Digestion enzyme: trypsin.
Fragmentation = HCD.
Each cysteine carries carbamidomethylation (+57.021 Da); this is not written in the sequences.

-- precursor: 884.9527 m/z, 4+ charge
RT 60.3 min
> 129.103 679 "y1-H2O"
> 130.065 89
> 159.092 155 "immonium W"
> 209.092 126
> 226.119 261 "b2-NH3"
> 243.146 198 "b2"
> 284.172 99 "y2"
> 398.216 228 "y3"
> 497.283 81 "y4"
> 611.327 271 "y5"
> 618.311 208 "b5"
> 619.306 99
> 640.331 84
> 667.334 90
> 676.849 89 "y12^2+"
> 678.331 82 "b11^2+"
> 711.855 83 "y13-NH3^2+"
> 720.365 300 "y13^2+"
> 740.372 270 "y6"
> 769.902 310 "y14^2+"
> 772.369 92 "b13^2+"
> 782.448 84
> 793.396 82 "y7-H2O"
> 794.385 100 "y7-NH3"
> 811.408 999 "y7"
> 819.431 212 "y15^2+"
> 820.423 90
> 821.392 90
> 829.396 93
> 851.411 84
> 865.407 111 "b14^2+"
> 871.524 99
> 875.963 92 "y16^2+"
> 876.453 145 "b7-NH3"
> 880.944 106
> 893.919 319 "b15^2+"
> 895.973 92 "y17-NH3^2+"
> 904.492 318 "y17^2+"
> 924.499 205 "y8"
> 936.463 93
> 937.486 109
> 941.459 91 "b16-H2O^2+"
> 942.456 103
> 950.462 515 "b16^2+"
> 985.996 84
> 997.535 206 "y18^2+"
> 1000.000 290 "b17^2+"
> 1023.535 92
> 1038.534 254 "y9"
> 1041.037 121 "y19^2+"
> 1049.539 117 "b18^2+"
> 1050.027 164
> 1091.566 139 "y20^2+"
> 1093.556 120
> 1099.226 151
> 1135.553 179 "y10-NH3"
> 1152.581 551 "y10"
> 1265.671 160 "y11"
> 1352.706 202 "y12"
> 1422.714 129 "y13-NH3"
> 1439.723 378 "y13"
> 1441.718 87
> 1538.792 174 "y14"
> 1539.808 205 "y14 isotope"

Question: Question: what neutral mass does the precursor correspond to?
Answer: Result 3535.782 Da; calc: (m/z − 1.00728) × 4.

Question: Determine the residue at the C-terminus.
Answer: It is lysine (K).

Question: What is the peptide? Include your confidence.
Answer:
1) KNPMFKFETTMTSWGLVVSSINNIAENVNHK (secure)

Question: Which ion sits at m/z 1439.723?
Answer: m/z 1439.723 is due to y13, that is, the last 13 residues (SSINNIAENVNHK), charge 1+.

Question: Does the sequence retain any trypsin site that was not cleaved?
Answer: 2, namely after K1 and K6.

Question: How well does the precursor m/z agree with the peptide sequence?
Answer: We calculate m/z 884.9471, so the error is +6.4 ppm.

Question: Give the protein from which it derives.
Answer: Cobalamin binding intrinsic factor (CBLIF, P27352), residues 353 to 383.